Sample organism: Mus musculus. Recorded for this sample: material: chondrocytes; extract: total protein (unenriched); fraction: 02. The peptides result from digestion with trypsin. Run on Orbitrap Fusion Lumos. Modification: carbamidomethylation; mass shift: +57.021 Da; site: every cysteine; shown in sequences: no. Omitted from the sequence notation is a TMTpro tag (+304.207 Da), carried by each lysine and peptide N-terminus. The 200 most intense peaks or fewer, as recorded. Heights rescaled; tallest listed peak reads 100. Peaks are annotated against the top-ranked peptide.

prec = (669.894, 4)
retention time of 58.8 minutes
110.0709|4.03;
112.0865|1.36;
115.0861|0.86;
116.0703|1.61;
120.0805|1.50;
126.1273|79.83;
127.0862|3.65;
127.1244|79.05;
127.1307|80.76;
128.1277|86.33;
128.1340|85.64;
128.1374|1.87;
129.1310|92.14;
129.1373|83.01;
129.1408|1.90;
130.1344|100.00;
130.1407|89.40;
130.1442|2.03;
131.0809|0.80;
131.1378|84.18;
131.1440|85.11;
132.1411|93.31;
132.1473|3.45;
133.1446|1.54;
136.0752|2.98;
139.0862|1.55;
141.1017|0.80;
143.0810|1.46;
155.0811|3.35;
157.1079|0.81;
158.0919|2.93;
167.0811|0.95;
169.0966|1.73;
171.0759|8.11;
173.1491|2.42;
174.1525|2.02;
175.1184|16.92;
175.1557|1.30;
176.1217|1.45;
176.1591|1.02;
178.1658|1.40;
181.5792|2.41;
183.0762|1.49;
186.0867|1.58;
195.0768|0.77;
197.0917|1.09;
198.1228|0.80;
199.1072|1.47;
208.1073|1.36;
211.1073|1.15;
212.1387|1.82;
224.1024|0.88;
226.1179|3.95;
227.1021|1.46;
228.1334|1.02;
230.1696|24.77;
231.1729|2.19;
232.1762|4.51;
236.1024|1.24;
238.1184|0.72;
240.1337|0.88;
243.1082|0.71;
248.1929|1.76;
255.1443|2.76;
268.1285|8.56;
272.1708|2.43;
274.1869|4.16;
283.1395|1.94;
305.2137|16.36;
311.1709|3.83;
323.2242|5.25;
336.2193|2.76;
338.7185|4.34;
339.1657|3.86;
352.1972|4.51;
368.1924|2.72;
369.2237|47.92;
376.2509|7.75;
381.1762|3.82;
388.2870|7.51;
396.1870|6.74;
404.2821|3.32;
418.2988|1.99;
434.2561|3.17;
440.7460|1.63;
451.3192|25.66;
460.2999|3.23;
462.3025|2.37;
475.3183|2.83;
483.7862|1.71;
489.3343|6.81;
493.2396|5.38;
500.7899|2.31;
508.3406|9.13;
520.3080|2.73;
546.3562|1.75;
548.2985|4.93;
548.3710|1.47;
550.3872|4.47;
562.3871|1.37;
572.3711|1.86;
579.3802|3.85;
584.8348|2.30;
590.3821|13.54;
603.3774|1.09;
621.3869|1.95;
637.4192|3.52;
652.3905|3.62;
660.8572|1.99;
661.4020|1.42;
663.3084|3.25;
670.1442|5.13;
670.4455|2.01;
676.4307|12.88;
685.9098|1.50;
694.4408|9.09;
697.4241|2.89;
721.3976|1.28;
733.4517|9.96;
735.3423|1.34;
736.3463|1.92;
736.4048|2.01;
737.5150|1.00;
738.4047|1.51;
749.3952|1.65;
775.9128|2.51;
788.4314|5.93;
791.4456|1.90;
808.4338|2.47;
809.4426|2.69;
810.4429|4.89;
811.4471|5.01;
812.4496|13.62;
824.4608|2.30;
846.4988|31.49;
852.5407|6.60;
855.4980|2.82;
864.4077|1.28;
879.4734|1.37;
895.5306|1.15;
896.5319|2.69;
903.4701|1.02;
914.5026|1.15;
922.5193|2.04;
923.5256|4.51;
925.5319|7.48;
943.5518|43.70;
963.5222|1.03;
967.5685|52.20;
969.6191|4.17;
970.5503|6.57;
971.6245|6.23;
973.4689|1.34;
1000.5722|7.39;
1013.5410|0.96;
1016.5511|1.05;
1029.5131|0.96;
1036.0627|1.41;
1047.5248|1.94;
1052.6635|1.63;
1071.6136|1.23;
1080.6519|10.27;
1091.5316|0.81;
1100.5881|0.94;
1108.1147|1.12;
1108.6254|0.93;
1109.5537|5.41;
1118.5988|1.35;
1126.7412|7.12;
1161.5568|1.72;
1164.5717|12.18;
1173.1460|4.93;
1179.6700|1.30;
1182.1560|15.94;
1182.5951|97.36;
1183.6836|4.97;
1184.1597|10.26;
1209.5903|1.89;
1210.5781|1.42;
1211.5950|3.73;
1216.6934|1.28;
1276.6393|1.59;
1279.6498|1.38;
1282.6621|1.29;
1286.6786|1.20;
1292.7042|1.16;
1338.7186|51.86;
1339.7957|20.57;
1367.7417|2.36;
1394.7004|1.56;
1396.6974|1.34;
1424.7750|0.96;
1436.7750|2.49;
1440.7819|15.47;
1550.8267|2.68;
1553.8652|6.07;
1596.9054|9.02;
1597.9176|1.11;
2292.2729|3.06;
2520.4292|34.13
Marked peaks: 451.32: y1 | 550.39: y2 | 637.42: y3 | 694.44: y4 | 1126.74: y5 | 376.25: y5(3+) | 621.39: y6(2+) | 685.91: y7(2+) | 1596.91: y9 | 855.50: y10(2+) | 737.52: b1 | 852.54: b2 | 967.57: b3 | 1080.65: b4 | 1550.83: b8 | 775.91: b8(2+) | 676.43: y4-18 | 338.72: y4-18(2+) | 846.50: y10-18(2+) | 1052.66: a4 | 903.47: int(PEEDK) | 305.21: cleaved tag | 126.13: reporter ion | 127.12: reporter ion | 127.13: reporter ion | 128.13: reporter ion | 128.13: reporter ion | 128.14: reporter ion | 129.13: reporter ion | 129.14: reporter ion | 129.14: reporter ion | 130.13: reporter ion | 130.14: reporter ion | 130.14: reporter ion | 131.14: reporter ion | 131.14: reporter ion | 132.14: reporter ion | 132.15: reporter ion | 133.14: reporter ion | 1597.92: y9 13C
Best candidate: KDDIPEEDKGSVK
Assignment confidence: confident
Lower-ranked matches: none close
Chemical formula: C93[13C]28H202N20[15N]8O37; Calculated mass: 2675.5488 Da; Bond coverage: 11 of 12; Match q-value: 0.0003; Precursor neutral mass: 2675.547 Da; Residues the ladder does not order: P5-E6
Looks chimeric with: ALTPPADPPR, 2+, precursor 669.89. Ions: 175.12: y1 | 272.17: y2 | 369.22: y3 | 489.33: b2 | 590.38: b3 | 749.40: y7 | 963.52: y9 | 970.55: b7